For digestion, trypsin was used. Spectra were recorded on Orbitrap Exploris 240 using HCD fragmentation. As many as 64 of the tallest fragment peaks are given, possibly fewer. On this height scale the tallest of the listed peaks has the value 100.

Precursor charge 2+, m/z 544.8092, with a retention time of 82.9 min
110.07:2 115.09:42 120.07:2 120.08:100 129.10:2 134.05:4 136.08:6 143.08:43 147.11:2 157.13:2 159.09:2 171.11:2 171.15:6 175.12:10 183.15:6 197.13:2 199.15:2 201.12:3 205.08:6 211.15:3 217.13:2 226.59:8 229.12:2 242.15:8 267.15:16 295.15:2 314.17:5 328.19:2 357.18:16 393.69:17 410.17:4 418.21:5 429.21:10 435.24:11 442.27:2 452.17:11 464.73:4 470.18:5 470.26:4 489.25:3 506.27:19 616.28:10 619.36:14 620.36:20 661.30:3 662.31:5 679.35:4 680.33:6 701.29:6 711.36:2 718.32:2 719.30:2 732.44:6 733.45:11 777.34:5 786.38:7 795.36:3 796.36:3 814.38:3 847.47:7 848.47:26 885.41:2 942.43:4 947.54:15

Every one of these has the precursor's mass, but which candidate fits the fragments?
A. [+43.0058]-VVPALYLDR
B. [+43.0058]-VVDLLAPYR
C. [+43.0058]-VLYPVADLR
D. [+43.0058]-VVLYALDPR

The answer is B, [+43.0058]-VVDLLAPYR. For the b and y ions, the match counts are 4 for A, 10 for B, 2 for C and 4 for D.

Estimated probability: 90%
Fragment matches: 175.12 y1; 435.24 y3; 506.27 y4; 619.36 y5; 732.44 y6; 847.47 y7; 143.08 b1; 242.15 b2; 357.18 b3; 470.26 b4; 418.21 y3-NH3; 489.25 y4-NH3; 115.09 a1; 442.27 a4; 328.19 internal VDL; 136.08 imm Y